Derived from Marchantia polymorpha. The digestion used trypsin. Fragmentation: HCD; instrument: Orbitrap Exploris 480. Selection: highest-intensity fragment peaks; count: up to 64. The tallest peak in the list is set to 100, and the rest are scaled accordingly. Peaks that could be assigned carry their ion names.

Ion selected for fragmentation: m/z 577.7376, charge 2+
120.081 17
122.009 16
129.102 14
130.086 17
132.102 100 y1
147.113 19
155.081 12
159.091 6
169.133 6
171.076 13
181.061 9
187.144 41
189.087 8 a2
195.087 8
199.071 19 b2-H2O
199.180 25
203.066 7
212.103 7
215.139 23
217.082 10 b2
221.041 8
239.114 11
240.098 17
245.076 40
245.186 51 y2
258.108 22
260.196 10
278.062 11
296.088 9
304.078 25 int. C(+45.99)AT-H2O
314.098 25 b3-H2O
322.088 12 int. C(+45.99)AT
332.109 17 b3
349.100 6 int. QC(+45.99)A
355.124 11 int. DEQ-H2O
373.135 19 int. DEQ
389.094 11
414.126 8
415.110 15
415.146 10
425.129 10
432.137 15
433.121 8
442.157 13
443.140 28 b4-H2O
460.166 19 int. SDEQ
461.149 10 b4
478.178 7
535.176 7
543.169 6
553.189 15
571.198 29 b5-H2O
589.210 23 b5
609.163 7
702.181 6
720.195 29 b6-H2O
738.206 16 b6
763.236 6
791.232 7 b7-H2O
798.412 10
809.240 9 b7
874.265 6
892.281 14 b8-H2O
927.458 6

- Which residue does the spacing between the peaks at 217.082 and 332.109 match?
  The residue mass of aspartate (D) is 115.027, which matches the gap of 115.027.

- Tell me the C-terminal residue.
  It is leucine or isoleucine (L/I).

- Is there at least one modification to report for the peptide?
  Yes, list methylthio (MMTS) blocking on C6.

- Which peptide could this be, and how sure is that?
  #1 ESDEQC(+45.99)ATLL [almost certain, 99%]